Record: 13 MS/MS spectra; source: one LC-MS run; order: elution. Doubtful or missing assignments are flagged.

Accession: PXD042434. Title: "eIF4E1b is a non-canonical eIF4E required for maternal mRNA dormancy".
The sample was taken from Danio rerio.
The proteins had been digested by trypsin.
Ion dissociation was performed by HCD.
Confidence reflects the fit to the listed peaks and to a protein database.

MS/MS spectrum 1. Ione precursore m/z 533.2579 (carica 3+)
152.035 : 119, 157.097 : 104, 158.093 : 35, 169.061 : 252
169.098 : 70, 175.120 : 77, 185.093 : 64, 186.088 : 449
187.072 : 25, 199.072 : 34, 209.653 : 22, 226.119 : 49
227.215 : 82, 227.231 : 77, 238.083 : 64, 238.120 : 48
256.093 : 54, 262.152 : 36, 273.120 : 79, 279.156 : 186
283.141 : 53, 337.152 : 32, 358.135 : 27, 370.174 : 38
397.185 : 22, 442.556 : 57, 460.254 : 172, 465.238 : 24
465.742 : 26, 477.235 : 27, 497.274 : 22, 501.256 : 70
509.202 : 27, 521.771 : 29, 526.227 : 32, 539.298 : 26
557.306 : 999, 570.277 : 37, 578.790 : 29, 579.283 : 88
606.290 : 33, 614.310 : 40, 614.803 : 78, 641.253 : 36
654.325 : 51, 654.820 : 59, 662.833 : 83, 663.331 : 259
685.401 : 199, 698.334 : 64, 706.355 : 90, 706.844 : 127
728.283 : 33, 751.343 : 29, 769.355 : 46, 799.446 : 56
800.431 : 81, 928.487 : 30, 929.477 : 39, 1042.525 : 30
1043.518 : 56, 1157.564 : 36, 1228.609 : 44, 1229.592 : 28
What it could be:
#1 GQSPANNEN(+0.98)KPPTSR | weak, 50%
#2 GQSPAN(+0.98)NENKPPTSR | very weak, 35%
#3 GQSPANN(+0.98)ENKPPTSR | very weak, 10%
Ions assigned under the best match: 175.120 (y1), 262.152 (y2), 460.254 (y4), 557.306 (y5), 279.156 (y5^2), 685.401 (y6), 800.431 (y7), 929.477 (y8), 465.238 (y8^2), 1043.518 (y9), 1157.564 (y10), 579.283 (y10^2), 1228.609 (y11), 614.803 (y11^2), 663.331 (y12^2), 442.556 (y12^3), 706.844 (y13^2), 186.088 (b2), 273.120 (b3), 370.174 (b4), 539.298 (y5-H2O), 570.277 (y10-H2O^2), 606.290 (y11-NH3^2), 654.325 (y12-H2O^2), 654.820 (y12-NH3^2), 698.334 (y13-NH3^2), 169.061 (b2-NH3), 256.093 (b3-NH3), 158.093 (a2), 157.097 (internal-SP-CO), 169.098 (internal-PA), 185.093 (internal-SP), 283.141 (internal-PAN), 358.135 (internal-NNE), 397.185 (internal-PANN), 526.227 (internal-PANNE), 641.253 (internal-PANNEN(+0.98)), 465.742 (y8^2 isotope)

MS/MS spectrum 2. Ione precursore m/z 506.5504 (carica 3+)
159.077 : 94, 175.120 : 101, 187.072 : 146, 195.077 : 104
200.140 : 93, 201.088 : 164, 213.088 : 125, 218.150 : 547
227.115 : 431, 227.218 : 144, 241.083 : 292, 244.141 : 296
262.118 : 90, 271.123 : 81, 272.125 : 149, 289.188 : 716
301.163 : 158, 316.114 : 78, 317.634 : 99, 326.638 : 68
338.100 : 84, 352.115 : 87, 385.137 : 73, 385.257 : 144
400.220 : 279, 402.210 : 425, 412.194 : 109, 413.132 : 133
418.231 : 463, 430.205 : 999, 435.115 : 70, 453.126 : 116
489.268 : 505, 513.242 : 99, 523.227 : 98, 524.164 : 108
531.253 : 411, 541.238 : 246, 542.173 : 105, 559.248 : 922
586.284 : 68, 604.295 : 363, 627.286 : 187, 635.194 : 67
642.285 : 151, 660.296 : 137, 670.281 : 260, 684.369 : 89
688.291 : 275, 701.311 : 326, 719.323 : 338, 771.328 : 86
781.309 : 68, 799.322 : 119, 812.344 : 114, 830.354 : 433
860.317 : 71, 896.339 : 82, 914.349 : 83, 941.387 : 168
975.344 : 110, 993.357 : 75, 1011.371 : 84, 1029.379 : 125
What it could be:
#1 SRGEEEE(-18.01)DDAEAAK | strong, 85%
Ions assigned: 218.150 (y2), 289.188 (y3), 418.231 (y4), 489.268 (y5), 604.295 (y6), 719.323 (y7), 830.354 (y8), 244.141 (b2), 301.163 (b3), 430.205 (b4), 559.248 (b5), 688.291 (b6), 799.322 (b7), 914.349 (b8), 1029.379 (b9), 200.140 (y2-H2O), 400.220 (y4-H2O), 586.284 (y6-H2O), 701.311 (y7-H2O), 812.344 (y8-H2O), 941.387 (y9-H2O), 227.115 (b2-NH3), 412.194 (b4-H2O), 541.238 (b5-H2O), 271.123 (b5-H2O^2), 670.281 (b6-H2O), 781.309 (b7-H2O), 896.339 (b8-H2O), 1011.371 (b9-H2O), 402.210 (a4), 531.253 (a5), 660.296 (a6), 771.328 (a7), 159.077 (internal-GE-CO), 187.072 (internal-GE), 201.088 (internal-AE), 213.088 (internal-EE(-18.01)-CO), 241.083 (internal-EE(-18.01)), 272.125 (internal-AEA), 316.114 (internal-GEE), 413.132 (internal-E(-18.01)DDA)

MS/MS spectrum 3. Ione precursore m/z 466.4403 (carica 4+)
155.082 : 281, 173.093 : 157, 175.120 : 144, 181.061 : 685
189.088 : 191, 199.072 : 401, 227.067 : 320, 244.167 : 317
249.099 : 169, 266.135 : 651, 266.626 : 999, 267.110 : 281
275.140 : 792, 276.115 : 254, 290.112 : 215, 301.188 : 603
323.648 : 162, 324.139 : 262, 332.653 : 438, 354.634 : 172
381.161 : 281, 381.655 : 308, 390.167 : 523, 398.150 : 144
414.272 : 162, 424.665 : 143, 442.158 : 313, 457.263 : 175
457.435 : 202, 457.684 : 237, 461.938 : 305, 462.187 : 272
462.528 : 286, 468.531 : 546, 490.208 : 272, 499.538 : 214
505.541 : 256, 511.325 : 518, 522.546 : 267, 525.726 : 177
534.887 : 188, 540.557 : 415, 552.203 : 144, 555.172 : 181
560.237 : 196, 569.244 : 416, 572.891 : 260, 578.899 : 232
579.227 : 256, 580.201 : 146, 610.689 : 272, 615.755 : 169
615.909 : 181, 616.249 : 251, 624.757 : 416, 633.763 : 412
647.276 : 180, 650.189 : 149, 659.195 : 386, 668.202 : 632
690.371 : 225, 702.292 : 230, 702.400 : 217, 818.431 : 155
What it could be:
#1 QDSEHESAAEDDPLGPK, carrying a calcium ion in place of two protons (+37.947 Da) at an undetermined site | strong, 90%
Ions assigned: 244.167 (y2), 301.188 (y3), 414.272 (y4), 511.325 (y5), 332.653 (y6^2), 390.167 (y7^2), 490.208 (y9^2), 525.726 (y10^2), 569.244 (y11^2), 633.763 (y12^2), 702.292 (y13^2), 468.531 (y13^3), 540.557 (y15^3), 578.899 (y16^3), 647.276 (y6-NH3), 323.648 (y6-H2O^2), 324.139 (y6-NH3^2), 381.161 (y7-H2O^2), 381.655 (y7-NH3^2), 560.237 (y11-H2O^2), 624.757 (y12-H2O^2), 227.067 (b2-NH3), 442.158 (b4-H2O), 580.201 (b5-NH3), 290.112 (b5-H2O^2), 354.634 (b6-H2O^2), 398.150 (b7-H2O^2), 668.202 (b12-NH3^2), 461.938 (p-H2O^4), 462.187 (p-NH3^4), 155.082 (internal-GP), 249.099 (internal-EH-H2O), 267.110 (internal-EH)

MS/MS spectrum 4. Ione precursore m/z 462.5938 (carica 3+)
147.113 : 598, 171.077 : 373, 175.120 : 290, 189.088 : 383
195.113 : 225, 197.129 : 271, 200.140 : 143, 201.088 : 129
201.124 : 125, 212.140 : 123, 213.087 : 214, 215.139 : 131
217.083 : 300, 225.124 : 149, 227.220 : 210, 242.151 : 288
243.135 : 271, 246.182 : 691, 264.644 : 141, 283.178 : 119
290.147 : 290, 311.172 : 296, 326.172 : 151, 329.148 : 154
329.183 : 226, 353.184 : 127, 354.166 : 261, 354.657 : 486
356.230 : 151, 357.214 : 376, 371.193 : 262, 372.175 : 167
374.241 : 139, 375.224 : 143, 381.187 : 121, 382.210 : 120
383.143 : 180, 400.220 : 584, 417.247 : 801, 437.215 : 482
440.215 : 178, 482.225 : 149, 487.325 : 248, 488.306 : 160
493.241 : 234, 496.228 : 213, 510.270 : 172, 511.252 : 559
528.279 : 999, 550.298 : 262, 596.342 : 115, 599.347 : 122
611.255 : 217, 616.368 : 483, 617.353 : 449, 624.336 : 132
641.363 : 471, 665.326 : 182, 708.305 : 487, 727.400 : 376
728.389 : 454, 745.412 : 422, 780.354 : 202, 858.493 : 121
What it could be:
#1 KAEAQLQELQ(+0.98)VK | weak, 55%
#2 KAEAQLQ(+0.98)ELQVK | very weak, 25%
Ions assigned under the best match: 147.113 (y1), 246.182 (y2), 375.224 (y3), 488.306 (y4), 617.353 (y5), 745.412 (y6), 858.493 (y7), 200.140 (b2), 329.183 (b3), 400.220 (b4), 528.279 (b5), 264.644 (b5^2), 641.363 (b6), 357.214 (y3-H2O), 599.347 (y5-H2O), 727.400 (y6-H2O), 728.389 (y6-NH3), 311.172 (b3-H2O), 382.210 (b4-H2O), 510.270 (b5-H2O), 511.252 (b5-NH3), 624.336 (b6-NH3), 201.088 (internal-AE), 215.139 (internal-EL-CO), 225.124 (internal-EL-H2O), 242.151 (internal-QL), 243.135 (internal-EL), 329.148 (internal-EAQ), 353.184 (internal-LQE-H2O), 354.166 (internal-ELQ(+0.98)-H2O), 371.193 (internal-LQE), 372.175 (internal-ELQ(+0.98))

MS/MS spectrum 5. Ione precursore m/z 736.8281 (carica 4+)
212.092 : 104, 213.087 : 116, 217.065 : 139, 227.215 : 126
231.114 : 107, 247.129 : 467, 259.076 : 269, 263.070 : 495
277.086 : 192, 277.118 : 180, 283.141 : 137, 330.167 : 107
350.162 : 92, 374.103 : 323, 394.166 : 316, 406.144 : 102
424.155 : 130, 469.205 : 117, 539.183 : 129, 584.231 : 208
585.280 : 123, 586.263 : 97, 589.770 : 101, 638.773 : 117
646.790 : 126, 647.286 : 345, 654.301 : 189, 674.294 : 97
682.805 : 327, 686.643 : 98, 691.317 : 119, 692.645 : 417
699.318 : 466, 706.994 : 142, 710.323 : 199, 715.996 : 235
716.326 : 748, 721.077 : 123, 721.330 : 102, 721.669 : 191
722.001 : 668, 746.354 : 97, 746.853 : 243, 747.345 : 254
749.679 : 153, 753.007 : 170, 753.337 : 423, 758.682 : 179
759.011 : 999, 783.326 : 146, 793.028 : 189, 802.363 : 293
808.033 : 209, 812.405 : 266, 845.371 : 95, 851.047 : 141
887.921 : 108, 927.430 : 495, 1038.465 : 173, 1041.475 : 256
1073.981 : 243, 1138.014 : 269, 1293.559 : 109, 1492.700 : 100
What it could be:
#1 RNEANNIN(+0.98)NHDAKPGQGEDAQFEM(+15.99)DI | strong, 95%
Ions assigned: 247.129 (y2), 394.166 (y3), 585.280 (b5), 699.318 (b6), 350.162 (b6^2), 812.405 (b7), 927.430 (b8), 1041.475 (b9), 589.770 (b10^2), 1293.559 (b11), 647.286 (b11^2), 682.805 (b12^2), 1492.700 (b13), 746.853 (b13^2), 887.921 (b16^2), 654.301 (b18^3), 1038.465 (b19^2), 692.645 (b19^3), 1073.981 (b20^2), 716.326 (b20^3), 1138.014 (b21^2), 759.011 (b21^3), 808.033 (b22^3), 851.047 (b23^3), 330.167 (y3-CH4SO), 638.773 (b11-NH3^2), 674.294 (b12-NH3^2), 259.076 (internal-EM(+15.99)-H2O), 263.070 (internal-M(+15.99)D), 277.086 (internal-EM(+15.99)), 277.118 (internal-FE), 283.141 (internal-PGQ), 406.144 (internal-FEM(+15.99)-H2O), 424.155 (internal-FEM(+15.99)), 469.205 (internal-PGQGE), 539.183 (internal-FEM(+15.99)D), 584.231 (internal-PGQGED)

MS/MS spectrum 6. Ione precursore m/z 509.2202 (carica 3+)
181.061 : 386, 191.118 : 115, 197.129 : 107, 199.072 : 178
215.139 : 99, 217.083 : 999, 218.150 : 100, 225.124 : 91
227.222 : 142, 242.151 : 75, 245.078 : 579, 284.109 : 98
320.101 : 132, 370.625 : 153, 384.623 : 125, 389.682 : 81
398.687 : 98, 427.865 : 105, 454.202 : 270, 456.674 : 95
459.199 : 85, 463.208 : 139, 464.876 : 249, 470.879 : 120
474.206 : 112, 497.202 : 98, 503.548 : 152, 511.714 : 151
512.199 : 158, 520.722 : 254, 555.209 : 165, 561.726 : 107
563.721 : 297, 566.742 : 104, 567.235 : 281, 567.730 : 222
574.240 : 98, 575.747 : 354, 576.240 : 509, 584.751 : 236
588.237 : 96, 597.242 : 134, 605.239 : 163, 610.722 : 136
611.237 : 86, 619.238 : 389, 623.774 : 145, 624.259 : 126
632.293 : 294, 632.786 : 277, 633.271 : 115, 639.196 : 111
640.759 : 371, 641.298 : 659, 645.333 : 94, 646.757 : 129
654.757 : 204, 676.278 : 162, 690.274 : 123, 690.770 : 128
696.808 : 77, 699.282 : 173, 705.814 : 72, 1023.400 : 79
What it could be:
#1 DELQDEINNQAAK, carrying a calcium ion in place of two protons (+37.947 Da) at an undetermined site | strong, 90%
Ions assigned: 218.150 (y2), 645.333 (y6), 520.722 (y9^2), 584.751 (y10^2), 641.298 (y11^2), 427.865 (y11^3), 705.814 (y12^2), 470.879 (y12^3), 245.078 (b2), 639.196 (b5), 1023.400 (y9-NH3), 511.714 (y9-H2O^2), 575.747 (y10-H2O^2), 576.240 (y10-NH3^2), 632.293 (y11-H2O^2), 632.786 (y11-NH3^2), 696.808 (y12-H2O^2), 217.083 (a2), 503.548 (p-NH3^3), 242.151 (internal-LQ)

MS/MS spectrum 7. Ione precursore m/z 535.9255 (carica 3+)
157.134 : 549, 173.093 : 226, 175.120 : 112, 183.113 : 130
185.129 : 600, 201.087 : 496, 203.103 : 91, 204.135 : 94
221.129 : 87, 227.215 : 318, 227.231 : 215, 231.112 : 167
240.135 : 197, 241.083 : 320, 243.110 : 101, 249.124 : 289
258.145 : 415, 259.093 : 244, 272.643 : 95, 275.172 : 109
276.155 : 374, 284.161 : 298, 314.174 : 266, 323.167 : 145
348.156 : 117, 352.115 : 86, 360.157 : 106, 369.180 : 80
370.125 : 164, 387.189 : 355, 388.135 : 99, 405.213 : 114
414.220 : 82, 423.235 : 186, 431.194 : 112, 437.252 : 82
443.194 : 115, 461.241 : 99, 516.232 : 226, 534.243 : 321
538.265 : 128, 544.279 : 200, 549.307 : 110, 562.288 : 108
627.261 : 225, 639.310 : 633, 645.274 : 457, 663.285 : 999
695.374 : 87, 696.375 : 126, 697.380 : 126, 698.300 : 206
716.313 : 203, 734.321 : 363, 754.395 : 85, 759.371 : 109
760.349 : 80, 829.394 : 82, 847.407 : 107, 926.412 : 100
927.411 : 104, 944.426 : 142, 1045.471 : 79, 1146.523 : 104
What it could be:
#1 IAEFTT(-18.01)NLAEEEEK | weak, 45%
#2 IAEFT(-18.01)TNLAEEEEK | very weak, 30%
Ions assigned under the best match: 276.155 (y2), 203.103 (y3^2), 534.243 (y4), 663.285 (y5), 734.321 (y6), 847.407 (y7), 185.129 (b2), 314.174 (b3), 461.241 (b4), 562.288 (b5), 759.371 (b7), 258.145 (y2-H2O), 387.189 (y3-H2O), 516.232 (y4-H2O), 645.274 (y5-H2O), 716.313 (y6-H2O), 829.394 (y7-H2O), 944.426 (y8-NH3), 544.279 (b5-H2O), 157.134 (a2), 173.093 (internal-AE-CO), 201.087 (internal-AE), 221.129 (internal-FT-CO), 231.112 (internal-FT-H2O), 241.083 (internal-EE-H2O), 249.124 (internal-FT), 259.093 (internal-EE), 348.156 (internal-AEF), 370.125 (internal-EEE-H2O), 388.135 (internal-EEE)

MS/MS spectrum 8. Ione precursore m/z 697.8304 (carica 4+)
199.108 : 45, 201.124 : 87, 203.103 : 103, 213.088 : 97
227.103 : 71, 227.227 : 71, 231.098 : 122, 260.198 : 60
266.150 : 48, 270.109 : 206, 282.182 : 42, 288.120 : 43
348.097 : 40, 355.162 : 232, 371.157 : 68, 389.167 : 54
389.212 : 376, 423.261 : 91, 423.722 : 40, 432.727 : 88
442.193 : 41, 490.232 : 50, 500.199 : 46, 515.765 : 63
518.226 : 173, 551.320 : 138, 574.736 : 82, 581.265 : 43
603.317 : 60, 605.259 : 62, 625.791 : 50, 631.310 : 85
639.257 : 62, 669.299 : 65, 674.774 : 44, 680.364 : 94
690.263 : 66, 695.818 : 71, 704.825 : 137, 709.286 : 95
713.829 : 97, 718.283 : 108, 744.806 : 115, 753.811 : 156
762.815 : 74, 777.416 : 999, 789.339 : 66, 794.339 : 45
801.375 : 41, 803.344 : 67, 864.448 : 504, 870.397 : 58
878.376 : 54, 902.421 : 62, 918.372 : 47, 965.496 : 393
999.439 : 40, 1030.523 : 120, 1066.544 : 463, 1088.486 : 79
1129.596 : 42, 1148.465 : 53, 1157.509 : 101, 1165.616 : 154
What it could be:
#1 GTETEEVRADS(+79.97)PTAVVTTSPEQYIK | strong, 95%
Ions assigned: 260.198 (y2), 423.261 (y3), 551.320 (y4), 680.364 (y5), 777.416 (y6), 389.212 (y6^2), 864.448 (y7), 432.727 (y7^2), 965.496 (y8), 1066.544 (y9), 1165.616 (y10), 288.120 (b3), 389.167 (b4), 902.421 (b8), 1088.486 (b10), 762.815 (b14^2), 423.722 (y7-H2O^2), 270.109 (b3-H2O), 371.157 (b4-H2O), 500.199 (b5-H2O), 1157.509 (b11-H3PO4), 713.829 (b14-H3PO4^2), 753.811 (b14-H2O^2), 803.344 (b15-H2O^2), 199.108 (internal-PT), 201.124 (internal-VT), 203.103 (internal-TT), 213.088 (internal-TE-H2O), 227.103 (internal-PE), 231.098 (internal-TE), 355.162 (internal-PEQ), 442.193 (internal-SPEQ), 518.226 (internal-PEQY), 631.310 (internal-PEQYI)

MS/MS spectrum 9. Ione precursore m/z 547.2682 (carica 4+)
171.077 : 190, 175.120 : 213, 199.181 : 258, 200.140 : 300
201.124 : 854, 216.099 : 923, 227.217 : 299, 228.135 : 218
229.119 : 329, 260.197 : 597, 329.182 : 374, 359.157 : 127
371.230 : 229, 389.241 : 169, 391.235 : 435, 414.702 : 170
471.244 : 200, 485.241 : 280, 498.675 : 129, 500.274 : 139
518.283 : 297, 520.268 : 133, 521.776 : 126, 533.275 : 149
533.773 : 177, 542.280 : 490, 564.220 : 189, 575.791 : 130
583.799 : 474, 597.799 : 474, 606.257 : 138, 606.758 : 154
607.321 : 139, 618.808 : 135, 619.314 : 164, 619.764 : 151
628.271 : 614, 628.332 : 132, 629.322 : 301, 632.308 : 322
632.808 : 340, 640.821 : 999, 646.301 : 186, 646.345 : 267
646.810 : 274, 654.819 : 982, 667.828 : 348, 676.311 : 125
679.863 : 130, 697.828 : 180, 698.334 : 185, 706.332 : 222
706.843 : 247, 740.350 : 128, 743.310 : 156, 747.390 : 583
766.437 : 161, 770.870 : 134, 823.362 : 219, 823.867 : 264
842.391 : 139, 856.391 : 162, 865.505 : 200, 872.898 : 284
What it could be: unknown

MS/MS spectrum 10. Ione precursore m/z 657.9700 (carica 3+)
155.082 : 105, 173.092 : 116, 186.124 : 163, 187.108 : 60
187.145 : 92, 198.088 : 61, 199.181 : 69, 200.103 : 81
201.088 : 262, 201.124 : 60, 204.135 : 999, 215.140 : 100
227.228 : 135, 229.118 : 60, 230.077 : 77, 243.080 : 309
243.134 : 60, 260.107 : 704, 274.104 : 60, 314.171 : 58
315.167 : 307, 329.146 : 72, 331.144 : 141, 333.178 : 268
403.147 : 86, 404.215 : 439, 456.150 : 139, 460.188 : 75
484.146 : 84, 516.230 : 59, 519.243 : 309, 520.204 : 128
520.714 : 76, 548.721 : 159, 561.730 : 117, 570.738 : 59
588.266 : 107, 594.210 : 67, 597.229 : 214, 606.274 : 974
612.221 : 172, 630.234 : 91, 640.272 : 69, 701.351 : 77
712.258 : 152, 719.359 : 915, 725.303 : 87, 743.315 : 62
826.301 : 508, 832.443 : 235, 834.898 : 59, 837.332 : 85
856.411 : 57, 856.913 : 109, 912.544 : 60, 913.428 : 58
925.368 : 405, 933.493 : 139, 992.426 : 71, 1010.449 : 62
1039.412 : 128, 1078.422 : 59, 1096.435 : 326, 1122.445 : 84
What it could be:
#1 MQAELDNVNTLLSDAEGK with an aluminium ion in place of three protons (+23.958 Da) (unlocalised) | strong, 90%
Ions assigned: 204.135 (y2), 333.178 (y3), 404.215 (y4), 519.243 (y5), 606.274 (y6), 719.359 (y7), 832.443 (y8), 933.493 (y9), 260.107 (b2), 331.144 (b3), 484.146 (b4), 597.229 (b5), 712.258 (b6), 826.301 (b7), 925.368 (b8), 1039.412 (b9), 186.124 (y2-H2O), 187.108 (y2-NH3), 315.167 (y3-H2O), 588.266 (y6-H2O), 701.351 (y7-H2O), 243.080 (b2-NH3), 1122.445 (b10-H2O), 456.150 (a4), 173.092 (internal-AE-CO), 187.145 (internal-TL-CO), 200.103 (internal-QA), 201.088 (internal-AE), 201.124 (internal-LS), 215.140 (internal-TL), 229.118 (internal-LD), 230.077 (internal-DN), 274.104 (internal-SDA), 329.146 (internal-DNV), 403.147 (internal-SDAE)

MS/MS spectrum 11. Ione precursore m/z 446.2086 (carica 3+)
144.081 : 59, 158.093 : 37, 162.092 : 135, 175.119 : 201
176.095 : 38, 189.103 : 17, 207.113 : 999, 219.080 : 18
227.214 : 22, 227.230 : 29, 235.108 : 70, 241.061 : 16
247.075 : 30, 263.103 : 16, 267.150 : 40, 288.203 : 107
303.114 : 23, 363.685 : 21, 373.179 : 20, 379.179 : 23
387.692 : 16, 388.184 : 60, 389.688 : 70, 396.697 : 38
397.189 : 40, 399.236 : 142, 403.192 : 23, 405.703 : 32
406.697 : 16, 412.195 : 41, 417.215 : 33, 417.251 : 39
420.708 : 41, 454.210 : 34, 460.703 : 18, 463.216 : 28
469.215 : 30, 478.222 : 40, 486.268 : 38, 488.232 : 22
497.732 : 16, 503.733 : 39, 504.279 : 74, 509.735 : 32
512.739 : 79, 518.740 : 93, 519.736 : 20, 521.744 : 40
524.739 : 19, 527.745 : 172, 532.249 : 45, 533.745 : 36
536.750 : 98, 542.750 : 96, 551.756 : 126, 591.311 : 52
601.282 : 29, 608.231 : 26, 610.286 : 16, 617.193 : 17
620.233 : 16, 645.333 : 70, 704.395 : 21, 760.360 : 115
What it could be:
#1 SFFDNISSELR plus a sodium ion in place of a proton (+21.982 Da), site not determined | strong, 90%
Ions assigned: 175.119 (y1), 288.203 (y2), 504.279 (y4), 591.311 (y5), 704.395 (y6), 478.222 (y8^2), 235.108 (b2), 158.093 (y1-NH3), 399.236 (y3-H2O), 486.268 (y4-H2O), 207.113 (a2)

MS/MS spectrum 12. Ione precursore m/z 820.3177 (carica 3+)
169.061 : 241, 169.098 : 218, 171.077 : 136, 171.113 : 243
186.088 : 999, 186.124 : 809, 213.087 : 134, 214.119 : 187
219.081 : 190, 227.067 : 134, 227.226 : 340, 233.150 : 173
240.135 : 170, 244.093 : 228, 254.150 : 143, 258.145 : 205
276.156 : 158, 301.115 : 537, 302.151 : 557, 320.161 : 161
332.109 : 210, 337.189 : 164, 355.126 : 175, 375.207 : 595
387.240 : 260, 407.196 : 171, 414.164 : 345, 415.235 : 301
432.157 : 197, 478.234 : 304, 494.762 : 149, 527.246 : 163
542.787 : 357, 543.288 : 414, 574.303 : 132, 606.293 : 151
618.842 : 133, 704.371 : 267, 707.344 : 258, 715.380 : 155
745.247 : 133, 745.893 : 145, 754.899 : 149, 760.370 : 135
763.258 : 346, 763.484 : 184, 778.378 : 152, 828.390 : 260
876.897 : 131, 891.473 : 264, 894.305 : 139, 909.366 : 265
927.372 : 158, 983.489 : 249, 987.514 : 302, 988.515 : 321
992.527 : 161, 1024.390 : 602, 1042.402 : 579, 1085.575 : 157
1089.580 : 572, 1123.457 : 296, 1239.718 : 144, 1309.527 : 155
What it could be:
#1 NADMSEDMQQDAVD[-18.0106]C[+45.9877]ATQAMEK | very weak, 30%
Ions assigned: 276.156 (y2), 407.196 (y3), 478.234 (y4), 606.293 (y5), 707.344 (y6), 778.378 (y7), 927.372 (y8), 1024.390 (y9), 1123.457 (y10), 1309.527 (y12), 186.088 (b2), 301.115 (b3), 432.157 (b4), 763.258 (b7), 894.305 (b8), 258.145 (y2-H2O), 760.370 (y7-H2O), 909.366 (y8-H2O), 169.061 (b2-NH3), 745.247 (b7-H2O), 332.109 (internal-SED)

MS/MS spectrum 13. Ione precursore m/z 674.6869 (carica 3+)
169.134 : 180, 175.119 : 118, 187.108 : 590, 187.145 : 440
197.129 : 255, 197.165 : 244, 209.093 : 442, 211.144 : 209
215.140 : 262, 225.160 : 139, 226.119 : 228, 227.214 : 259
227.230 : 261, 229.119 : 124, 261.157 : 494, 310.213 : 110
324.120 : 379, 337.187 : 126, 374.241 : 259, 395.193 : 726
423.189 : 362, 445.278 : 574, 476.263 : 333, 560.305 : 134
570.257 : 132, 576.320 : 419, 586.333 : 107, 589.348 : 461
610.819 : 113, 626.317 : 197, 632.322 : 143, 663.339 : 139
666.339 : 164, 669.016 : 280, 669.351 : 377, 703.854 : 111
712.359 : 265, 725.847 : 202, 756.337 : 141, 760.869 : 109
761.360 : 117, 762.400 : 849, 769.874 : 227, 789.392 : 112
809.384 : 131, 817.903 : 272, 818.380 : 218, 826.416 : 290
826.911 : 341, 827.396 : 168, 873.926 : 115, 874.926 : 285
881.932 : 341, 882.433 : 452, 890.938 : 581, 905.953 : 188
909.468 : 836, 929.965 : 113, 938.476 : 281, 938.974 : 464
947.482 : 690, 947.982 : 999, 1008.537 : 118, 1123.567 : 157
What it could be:
#1 KLELDLSELAAQIDLANK + a calcium ion in place of two protons (+37.947 Da) (site open) | strong, 90%
Ions assigned: 261.157 (y2), 445.278 (y4), 560.305 (y5), 712.359 (y13^2), 769.874 (y14^2), 826.416 (y15^2), 890.938 (y16^2), 947.482 (y17^2), 789.392 (b14^2), 938.476 (b17^2), 703.854 (y13-NH3^2), 760.869 (y14-H2O^2), 761.360 (y14-NH3^2), 817.903 (y15-NH3^2), 881.932 (y16-H2O^2), 882.433 (y16-NH3^2), 938.974 (y17-NH3^2), 225.160 (b2-NH3), 929.965 (b17-NH3^2), 669.016 (p-NH3^3), 669.351 (p-NH3^3 isotope), 826.911 (y15^2 isotope), 947.982 (y17^2 isotope)